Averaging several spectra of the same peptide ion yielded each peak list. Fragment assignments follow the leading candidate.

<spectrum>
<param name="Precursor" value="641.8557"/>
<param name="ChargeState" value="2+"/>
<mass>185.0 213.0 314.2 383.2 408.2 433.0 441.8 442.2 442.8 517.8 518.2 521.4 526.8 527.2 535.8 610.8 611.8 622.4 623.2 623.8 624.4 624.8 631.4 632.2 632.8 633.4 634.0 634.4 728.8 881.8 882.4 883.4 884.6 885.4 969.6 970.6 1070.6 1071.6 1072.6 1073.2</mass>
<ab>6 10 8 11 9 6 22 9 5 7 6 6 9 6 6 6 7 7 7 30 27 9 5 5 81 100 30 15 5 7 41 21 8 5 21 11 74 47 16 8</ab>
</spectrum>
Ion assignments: y3+ = 408.2, y4+ = 521.4, y5+ = 622.4, y7+ = 882.4, y7++ = 441.8, y8+ = 969.6, y9+ = 1070.6, y9++ = 535.8, b2+ = 213.0, b3+ = 314.2, y9-H2O++ = 526.8, b4-H2O+ = 383.2, a2+ = 185.0, p-H2O++ = 632.8, y7+ isotope = 883.4, y8+ isotope = 970.6, y9+ isotope = 1071.6
Matches: {"IVTSPYTINFK": "near certain"}
Calculated monoisotopic mass: 1281.6969 Da; Share of listed intensity explained: 54%; Cleavages seen: 6 of 10

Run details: Sample: Danio rerio. Precursor fragmentation: CID. Expect fragment mass errors of up to 0.5 m/z.